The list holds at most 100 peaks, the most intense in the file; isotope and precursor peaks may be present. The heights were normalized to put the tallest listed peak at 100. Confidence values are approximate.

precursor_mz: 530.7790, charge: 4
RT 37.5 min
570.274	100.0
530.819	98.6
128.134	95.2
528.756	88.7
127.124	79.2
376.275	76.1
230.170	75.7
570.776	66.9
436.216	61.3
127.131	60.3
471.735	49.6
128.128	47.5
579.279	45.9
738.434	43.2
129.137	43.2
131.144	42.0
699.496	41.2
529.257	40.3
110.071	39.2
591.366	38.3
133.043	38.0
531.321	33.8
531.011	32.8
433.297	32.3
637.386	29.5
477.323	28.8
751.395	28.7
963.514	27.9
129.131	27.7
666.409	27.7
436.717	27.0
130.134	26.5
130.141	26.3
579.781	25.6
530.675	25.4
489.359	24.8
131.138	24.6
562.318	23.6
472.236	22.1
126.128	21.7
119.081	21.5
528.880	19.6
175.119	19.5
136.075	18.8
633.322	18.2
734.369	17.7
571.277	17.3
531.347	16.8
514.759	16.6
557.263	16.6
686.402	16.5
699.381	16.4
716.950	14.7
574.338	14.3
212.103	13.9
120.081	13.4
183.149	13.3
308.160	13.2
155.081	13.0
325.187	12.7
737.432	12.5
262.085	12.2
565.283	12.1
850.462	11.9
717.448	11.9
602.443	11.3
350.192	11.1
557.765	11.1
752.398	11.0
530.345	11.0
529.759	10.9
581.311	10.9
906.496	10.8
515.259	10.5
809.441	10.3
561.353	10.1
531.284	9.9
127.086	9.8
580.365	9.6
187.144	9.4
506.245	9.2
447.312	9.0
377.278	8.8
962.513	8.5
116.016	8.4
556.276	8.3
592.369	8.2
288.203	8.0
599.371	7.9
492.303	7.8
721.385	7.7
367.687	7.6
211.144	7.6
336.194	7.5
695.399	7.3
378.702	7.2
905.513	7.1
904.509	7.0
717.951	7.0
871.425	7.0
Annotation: 376.275 -> y1 +K[TMT6plex] | 477.323 -> y2 +T | 591.366 -> y3 +N | 751.395 -> y4 +C[Carbamidomethyl] | 850.462 -> y5 +V | 562.318 -> b3 +[TMT6plex]-FNA | 699.381 -> b4 +H | 350.192 -> b4^2 | 378.702 -> b5^2 +G | 871.425 -> b6 +D | 436.216 -> b6^2 | 471.735 -> b7^2 +A | 528.756 -> b8^2 +N | 579.279 -> b9^2 +T | 574.338 -> y3-NH3 | 734.369 -> y4-NH3 | 367.687 -> y4-NH3^2 | 581.311 -> y8-NH3^2 | 570.274 -> b9-H2O^2 | 110.071 -> imm H | 120.081 -> imm F | 133.043 -> imm C(cam) | 230.170 -> intact tag | 126.128 -> reporter ion | 127.124 -> reporter ion | 127.131 -> reporter ion | 128.128 -> reporter ion | 128.134 -> reporter ion | 129.131 -> reporter ion | 129.137 -> reporter ion | 130.134 -> reporter ion | 130.141 -> reporter ion | 131.138 -> reporter ion | 131.144 -> reporter ion | 377.278 -> y1 isotope | 436.717 -> b6^2 isotope | 472.236 -> b7^2 isotope | 529.257 -> b8^2 isotope | 529.759 -> b8^2 2nd isotope | 570.776 -> b9-H2O^2 isotope | 571.277 -> b9-H2O^2 2nd isotope | 579.781 -> b9^2 isotope | 592.369 -> y3 isotope | 752.398 -> y4 isotope
Sequence: [TMT6plex]-FNAHGDANTIVC[Carbamidomethyl]NTK[TMT6plex]
Conf.: confident, 99%
Lower-ranked matches: none
Modified residues: a TMT 6/10/11-plex tag on the N-terminus, carbamidomethylation on C12 and a TMT 6/10/11-plex tag on K15
Monoisotopic mass: 2119.0886 Da
Precursor mass error: -0.8 ppm
Bond coverage: 12 of 14
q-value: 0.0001
Protein: Galectin-1 (Lgals1, P16045)
Residues: 50-64
Species: Mus musculus
Measured neutral mass: 2119.087 Da

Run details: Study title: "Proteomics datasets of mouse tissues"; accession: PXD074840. Taxonomy: Mus musculus. Sample conditions: strain: C57BL/6N; sex: male and female mixed in TMT set. Protease used: trypsin. Measured on Orbitrap Exploris 240 (HCD).